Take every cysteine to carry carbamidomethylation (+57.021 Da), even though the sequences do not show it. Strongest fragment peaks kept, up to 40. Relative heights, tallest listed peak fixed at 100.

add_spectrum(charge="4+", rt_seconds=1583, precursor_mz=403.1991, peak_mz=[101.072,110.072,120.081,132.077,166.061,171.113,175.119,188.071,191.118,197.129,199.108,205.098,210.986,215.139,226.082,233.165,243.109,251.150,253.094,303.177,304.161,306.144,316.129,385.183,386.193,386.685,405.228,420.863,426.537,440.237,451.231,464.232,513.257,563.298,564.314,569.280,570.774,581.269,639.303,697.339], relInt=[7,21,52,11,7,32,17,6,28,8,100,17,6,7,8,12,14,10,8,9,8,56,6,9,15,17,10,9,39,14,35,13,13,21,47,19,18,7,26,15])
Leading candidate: AFIHDSQLQEHQR via the M+1 peak [good, 90%]
PTMs: none; Elemental formula: C69H105N23O22; Theoretical neutral mass: 1607.7805 Da; Measured neutral mass: 1608.767 Da (M+1 peak)
Ion assignments: Imm-Q (101.07) | Imm-H (110.07) | Imm-F (120.08) | y1+ (175.12) | a2+ (191.12) | y2+ (303.18) | y10+++ (426.54) | y3+ (440.24) | y11+++ (464.23) | y8++ (513.26) | y4+ (569.28) | y9++ (570.77) | y10++ (639.30) | y5+ (697.34)

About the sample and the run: Sample origin: Homo sapiens. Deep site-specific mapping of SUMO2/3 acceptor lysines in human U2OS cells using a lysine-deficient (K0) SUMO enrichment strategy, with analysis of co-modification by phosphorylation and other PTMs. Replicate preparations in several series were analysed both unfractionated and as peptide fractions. Sample details: strain: U2OS; material: cells; method: Q Exactive HF. Protease for the digest: trypsin. The technique used to fragment the peptides was HCD.